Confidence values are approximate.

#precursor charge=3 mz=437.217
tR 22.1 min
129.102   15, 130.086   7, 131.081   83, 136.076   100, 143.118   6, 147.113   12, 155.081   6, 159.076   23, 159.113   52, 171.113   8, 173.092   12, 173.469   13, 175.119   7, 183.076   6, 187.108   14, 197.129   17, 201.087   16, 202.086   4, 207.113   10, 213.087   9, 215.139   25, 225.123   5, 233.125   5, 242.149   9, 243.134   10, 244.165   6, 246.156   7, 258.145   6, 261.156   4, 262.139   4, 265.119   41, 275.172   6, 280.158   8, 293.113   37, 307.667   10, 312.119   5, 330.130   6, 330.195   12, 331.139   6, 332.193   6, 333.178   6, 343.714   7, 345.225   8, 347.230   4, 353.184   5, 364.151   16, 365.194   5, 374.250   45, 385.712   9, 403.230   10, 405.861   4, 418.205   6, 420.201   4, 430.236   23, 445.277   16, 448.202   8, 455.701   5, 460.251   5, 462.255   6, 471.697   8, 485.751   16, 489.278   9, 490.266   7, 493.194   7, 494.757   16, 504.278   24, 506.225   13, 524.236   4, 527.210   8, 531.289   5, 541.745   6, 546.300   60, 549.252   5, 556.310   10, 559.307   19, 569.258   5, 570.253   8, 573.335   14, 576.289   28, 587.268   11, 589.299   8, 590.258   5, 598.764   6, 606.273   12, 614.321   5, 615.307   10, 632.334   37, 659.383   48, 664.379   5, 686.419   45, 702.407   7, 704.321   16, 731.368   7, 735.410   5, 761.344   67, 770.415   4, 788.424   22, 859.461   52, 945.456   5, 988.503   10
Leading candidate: SAYEAELGDARK - firm
Backbone bonds with an ion: 9 of 11 | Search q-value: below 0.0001 | Residues the ladder does not order: S1-A2, A10-R11
Fragment annotation:
129.102 y1-H2O
130.086 y1-NH3
131.081 a2
136.076 immonium Y
147.113 y1
159.076 b2
312.119 int EAE-H2O
330.130 int EAE
330.195 y6²⁺
364.151 int AYE
374.250 y3
385.712 y7-H2O²⁺
430.236 y8²⁺
485.751 y9-H2O²⁺
489.278 y4
493.194 int YEAE
494.757 y9²⁺
546.300 y5
576.289 y10²⁺
659.383 y6
770.415 y7-H2O
788.424 y7
859.461 y8
988.503 y9
Apparently also in the isolation window: IGDEDIGR, 2+, precursor 437.72. Ions: b2 171.113, y1 175.119, y3 345.225, y4 460.251, y6 704.321, y7 761.344

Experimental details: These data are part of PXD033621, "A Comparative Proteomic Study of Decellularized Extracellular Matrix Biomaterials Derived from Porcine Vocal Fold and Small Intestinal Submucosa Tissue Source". Source species: Sus scrofa. Proteolysis: trypsin. MS used: Orbitrap Fusion.